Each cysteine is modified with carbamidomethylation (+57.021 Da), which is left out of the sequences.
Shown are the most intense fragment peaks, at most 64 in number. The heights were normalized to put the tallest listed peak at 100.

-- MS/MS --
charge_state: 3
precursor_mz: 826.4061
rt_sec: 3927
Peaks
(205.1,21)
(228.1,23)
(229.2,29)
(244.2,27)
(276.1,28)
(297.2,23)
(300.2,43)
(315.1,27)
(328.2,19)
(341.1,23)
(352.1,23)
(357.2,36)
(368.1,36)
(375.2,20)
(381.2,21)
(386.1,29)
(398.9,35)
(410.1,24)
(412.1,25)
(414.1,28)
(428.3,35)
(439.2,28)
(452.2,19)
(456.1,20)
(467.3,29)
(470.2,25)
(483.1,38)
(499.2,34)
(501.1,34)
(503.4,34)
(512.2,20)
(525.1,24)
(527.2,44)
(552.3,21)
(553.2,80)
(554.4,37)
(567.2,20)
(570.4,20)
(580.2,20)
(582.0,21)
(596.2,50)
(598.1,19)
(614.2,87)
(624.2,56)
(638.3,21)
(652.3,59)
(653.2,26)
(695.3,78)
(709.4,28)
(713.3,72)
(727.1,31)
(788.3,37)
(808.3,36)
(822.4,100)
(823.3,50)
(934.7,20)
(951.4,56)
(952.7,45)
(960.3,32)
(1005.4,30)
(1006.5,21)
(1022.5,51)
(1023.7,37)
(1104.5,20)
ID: AVFGCTLQQVFGM(ox)AEGLVNYTR (secure)
Modifications: oxidation on M13; Precursor error: +3.5 ppm; Matched intensity: 31%; Bonds covered: 11 of 21; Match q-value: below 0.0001; Source protein: 2,3-dihydroxybenzoate-AMP ligase (dhbE, P40871); Location: 320-341; Taxon: Bacillus subtilis; Neutral mass: 2476.196 Da; Residues whose order the peaks leave open: A1-G4, C5-Q9, G12-M13, G16-L17, T21-R22
Peak labels: y_2 = 276.1; y_3 = 439.2; y_4 = 553.2; y_5 = 652.3; y_7 = 822.4; y_8 = 951.4; y_9 = 1022.5; y_11^2 = 614.2; b_4 = 375.2; b_9 = 1005.4; b_10 = 1104.5; y_4 13C = 554.4; y_5 13C = 653.2; y_7 13C = 823.3; b_9 13C = 1006.5

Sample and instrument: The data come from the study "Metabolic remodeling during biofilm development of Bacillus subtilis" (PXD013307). The sample analysed here came from Bacillus subtilis subsp. subtilis NCIB 3610 = ATCC 6051 = DSM 10. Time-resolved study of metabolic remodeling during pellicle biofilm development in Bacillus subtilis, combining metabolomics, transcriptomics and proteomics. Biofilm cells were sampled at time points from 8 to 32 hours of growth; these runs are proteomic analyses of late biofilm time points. Experimental condition: strain: NCIB 3610; material: pellicle biofilm cells; time: 32 h. Protein cleavage by trypsin. The experiment used HCD for fragmentation. Fragment m/z values are accurate only to about 0.5.